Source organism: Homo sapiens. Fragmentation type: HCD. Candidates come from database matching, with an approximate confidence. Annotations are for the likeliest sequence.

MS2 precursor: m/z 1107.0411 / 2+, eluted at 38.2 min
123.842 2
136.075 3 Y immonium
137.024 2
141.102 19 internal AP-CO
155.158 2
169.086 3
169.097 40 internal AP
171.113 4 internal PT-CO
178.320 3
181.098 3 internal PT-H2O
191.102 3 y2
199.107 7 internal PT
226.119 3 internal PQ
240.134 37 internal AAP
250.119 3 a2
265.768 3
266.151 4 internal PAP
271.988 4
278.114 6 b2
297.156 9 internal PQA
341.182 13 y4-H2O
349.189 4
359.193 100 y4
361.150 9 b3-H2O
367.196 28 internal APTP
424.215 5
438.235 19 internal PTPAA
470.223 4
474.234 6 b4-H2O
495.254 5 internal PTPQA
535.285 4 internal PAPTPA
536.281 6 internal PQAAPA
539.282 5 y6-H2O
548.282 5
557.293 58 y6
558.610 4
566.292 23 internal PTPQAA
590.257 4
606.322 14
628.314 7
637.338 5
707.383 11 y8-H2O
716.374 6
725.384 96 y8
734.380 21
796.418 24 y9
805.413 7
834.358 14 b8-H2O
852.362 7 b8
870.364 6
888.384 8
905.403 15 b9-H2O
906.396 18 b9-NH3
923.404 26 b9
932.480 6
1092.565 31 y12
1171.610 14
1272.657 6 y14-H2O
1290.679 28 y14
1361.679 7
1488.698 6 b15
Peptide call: NYTLDSSAAPTPQAAPAPTPAAT (confidence 0.90)
Precursor error: +1.3 ppm
Intensity explained: 83%
Protein match: Dihydrolipoyllysine-residue acetyltransferase component of pyruvate dehydrogenase complex, mitochondrial (DLAT, P10515)
Protein positions: 178-200
Protein's organism: Homo sapiens
Observed mass: 2212.068 Da
Residues the ladder does not order: N1-Y2, T3-A8, P10-T11, P12-A14, P16-A17, P18-T19, P20-A21, A22-T23